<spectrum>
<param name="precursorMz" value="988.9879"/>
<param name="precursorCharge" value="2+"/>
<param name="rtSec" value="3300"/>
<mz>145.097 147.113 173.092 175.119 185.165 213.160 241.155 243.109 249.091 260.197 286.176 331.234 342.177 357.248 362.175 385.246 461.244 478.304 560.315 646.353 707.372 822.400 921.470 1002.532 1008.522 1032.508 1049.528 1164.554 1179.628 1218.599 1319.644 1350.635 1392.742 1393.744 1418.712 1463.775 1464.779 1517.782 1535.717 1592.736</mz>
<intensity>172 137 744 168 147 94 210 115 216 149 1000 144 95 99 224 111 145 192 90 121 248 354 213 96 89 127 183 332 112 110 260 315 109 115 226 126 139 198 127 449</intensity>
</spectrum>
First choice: TALVGGQWDQVDNDFALK, 99%
Mods: none; Chemical formula: C88H133N23O29; Monoisotopic mass: 1975.9640 Da; Mass error: -1.4 ppm; Explained intensity: 67%; Backbone bonds with an ion: 14 of 17; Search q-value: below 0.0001; Protein's organism: Frankia alni; Observed mass: 1975.961 Da; Order taken from the database: T1-A2, G6-Q7, N13-D14
Ions assigned: b3 286.176 | b2 173.092 | y14 1592.736 | y7 822.400 | y10 1164.554 | y11 1350.635 | y6 707.372 | y8 921.470 | y4 478.304 | y9 1049.528 | a2 145.097 | y2 260.197 | int. LV-28 185.165 | y3 331.234 | y1 147.113 | y13 1535.717 | y9-17 1032.508 | int. GGQ 243.109 | b4 385.246 | a4 357.248 | int. VGGQ 342.177 | int. LV 213.160

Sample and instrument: Sample source (organism): Frankia alni ACN14a. Sample conditions: strain: ACN14a. Digestion protease: trypsin. Acquired on Q Exactive.